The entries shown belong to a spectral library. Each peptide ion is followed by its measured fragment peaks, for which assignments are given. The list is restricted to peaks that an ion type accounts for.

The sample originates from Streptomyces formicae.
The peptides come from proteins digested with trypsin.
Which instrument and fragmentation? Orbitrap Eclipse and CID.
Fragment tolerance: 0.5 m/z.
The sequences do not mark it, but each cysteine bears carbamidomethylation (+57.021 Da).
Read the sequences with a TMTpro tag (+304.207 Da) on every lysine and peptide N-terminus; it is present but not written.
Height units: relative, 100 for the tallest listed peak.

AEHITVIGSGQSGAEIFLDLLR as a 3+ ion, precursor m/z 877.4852
321.7 24 b3++
419.8 80 b5-H2O++
469.3 100 b6-H2O++
478.3 51 b6++
516.3 29 y4
534.9 58 b7++
563.3 48 b8++
629.5 26 y5
642.5 31 b3
699.9 69 b11++
755.5 27 b4
776.5 68 y6
777.5 33 y6 iso1
807.0 41 b14++
889.6 30 y7
927.9 31 b16++
955.5 30 b6
1018.6 35 y8
1068.6 31 b7
1146.7 82 y10
1233.7 68 y11
1234.7 62 y11 iso1
1418.8 27 y13
1562.7 48 y15
How sure: 0.99

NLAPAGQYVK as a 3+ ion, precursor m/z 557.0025
386.2 7 b5++
414.8 8 b6++
421.3 6 y4++
451.3 100 y1
452.3 24 y1 iso1
478.8 25 b7++
534.3 26 y7++
550.4 87 y2
551.4 32 y2 iso1
603.4 83 b3
604.4 36 b3 iso1
609.9 61 b9++
713.5 17 y3
771.4 6 b5
828.5 5 b6
956.6 15 b7
957.6 10 b7 iso1
How sure: 0.99

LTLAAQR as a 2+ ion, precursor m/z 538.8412
175.1 30 y1
286.2 21 y2-NH3
357.2 13 y3-NH3
374.3 8 y3
390.4 9 a1
418.3 78 b1
445.2 17 y4
501.4 4 b2-H2O
519.4 27 b2
529.9 82 prec-H2O++
632.6 52 b3
659.4 97 y6
703.5 100 b4
774.5 82 b5
902.6 78 b6
903.6 11 b6 iso1
How sure: 0.99

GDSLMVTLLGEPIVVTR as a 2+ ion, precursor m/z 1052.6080
477.3 44 b2
564.3 12 b3
659.3 15 b4-H2O
677.4 49 b4
684.5 75 y6
685.4 44 y6 iso1
808.5 61 b5
870.6 100 y8
907.5 72 b6
983.6 76 y9
990.5 14 b7-H2O
1008.6 40 b7
1096.6 37 y10
1103.6 36 b8-H2O
1121.6 38 b8
1197.8 89 y11
1234.7 95 b9
1235.6 15 b9 iso1
1291.7 22 b10
1296.8 65 y12
1297.7 15 y12 iso1
1420.8 78 b11
1427.9 66 y13
1540.9 25 y14
1627.9 93 y15
1628.9 21 y15 iso1
1630.8 12 b13
How sure: 0.99